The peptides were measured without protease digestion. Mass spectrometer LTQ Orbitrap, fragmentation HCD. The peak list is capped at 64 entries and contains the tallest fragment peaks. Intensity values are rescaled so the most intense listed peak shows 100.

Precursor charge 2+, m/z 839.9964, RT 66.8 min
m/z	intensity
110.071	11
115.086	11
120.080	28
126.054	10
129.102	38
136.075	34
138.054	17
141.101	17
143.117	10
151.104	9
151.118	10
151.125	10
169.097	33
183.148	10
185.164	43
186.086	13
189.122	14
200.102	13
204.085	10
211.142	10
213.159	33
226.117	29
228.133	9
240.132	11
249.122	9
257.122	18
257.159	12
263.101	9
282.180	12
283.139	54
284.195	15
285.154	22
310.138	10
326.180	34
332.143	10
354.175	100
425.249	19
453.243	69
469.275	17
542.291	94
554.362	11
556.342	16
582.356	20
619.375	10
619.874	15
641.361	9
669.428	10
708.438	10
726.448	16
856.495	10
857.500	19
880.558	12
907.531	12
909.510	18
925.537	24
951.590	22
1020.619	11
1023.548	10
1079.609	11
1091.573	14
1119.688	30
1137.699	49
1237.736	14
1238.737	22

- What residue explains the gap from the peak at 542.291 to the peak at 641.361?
  Observed difference: 99.070. Matching residue: valine (V). Residue mass: 99.068.

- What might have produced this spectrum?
  - VIAQGIGKLASVPAGGAVA | 99%

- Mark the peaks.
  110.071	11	n/a
115.086	11	n/a
120.080	28	n/a
126.054	10	n/a
129.102	38	n/a
136.075	34	n/a
138.054	17	n/a
141.101	17	n/a
143.117	10	n/a
151.104	9	n/a
151.118	10	n/a
151.125	10	n/a
169.097	33	n/a
183.148	10	n/a
185.164	43	a2
186.086	13	internal AGG
189.122	14	y2
200.102	13	n/a
204.085	10	n/a
211.142	10	n/a
213.159	33	b2
226.117	29	internal PAG
228.133	9	internal GIG
240.132	11	n/a
249.122	9	n/a
257.122	18	internal AQG
257.159	12	n/a
263.101	9	n/a
282.180	12	n/a
283.139	54	internal PAGG
284.195	15	b3
285.154	22	internal GGAV
310.138	10	n/a
326.180	34	n/a
332.143	10	n/a
354.175	100	internal PAGGA
425.249	19	n/a
453.243	69	internal PAGGAV
469.275	17	b5
542.291	94	y7
554.362	11	a6
556.342	16	n/a
582.356	20	b6
619.375	10	n/a
619.874	15	n/a
641.361	9	y8
669.428	10	n/a
708.438	10	n/a
726.448	16	n/a
856.495	10	n/a
857.500	19	n/a
880.558	12	b9
907.531	12	n/a
909.510	18	n/a
925.537	24	n/a
951.590	22	b10
1020.619	11	b11-H2O
1023.548	10	n/a
1079.609	11	y13-H2O
1091.573	14	n/a
1119.688	30	b12-H2O
1137.699	49	b12
1237.736	14	n/a
1238.737	22	n/a

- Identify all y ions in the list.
  y2, y7 and y8.